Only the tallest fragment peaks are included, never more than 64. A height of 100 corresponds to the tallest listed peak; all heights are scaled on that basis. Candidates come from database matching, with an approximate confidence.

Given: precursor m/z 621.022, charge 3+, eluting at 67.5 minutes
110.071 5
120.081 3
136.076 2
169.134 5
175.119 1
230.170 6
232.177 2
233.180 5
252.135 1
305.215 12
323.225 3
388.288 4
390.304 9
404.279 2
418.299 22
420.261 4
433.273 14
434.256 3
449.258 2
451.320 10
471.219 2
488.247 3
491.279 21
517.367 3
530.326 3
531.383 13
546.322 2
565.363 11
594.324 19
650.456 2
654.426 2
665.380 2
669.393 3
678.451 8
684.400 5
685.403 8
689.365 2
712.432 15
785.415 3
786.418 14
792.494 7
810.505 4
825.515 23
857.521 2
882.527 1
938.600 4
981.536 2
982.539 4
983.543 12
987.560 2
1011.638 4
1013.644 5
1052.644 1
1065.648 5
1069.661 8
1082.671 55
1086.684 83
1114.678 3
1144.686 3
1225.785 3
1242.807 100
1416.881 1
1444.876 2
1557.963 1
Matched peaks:
ion	m/z
y1 +R	175.119
y4 +PSE	488.247
y7 +PSL	785.415
y9 +PV	981.536
b1 +[TMTpro]-Q	433.273
b2 +P	530.326
b4 +PG	684.400
y4-17	471.219
intact tag	305.215
What it could be: {"[TMTpro]-QPPGPVPVPSLPSER": "probable"}
Molecular formula: C78[13C]7H138N20[15N]2O24; Calculated monoisotopic mass: 1860.0430 Da; Intensity explained: 7%; Cleavages seen: 7 of 14; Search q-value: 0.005; Organism: Rattus norvegicus; Observed mass: 1860.044 Da; Stretches of unproven order: P3-G4, P5-V6, P7-V8, P9-L11, P12-E14

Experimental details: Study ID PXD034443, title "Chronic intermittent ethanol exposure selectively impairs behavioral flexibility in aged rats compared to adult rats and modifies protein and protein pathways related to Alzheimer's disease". The sample under study is from Rattus norvegicus. Sample conditions: material: hippocampus; time: aged (70 weeks old at start); tmt mix: ethanol gavage and water gavage rats; fraction: 1. Protease: trypsin. Acquisition instrument: Q Exactive HF.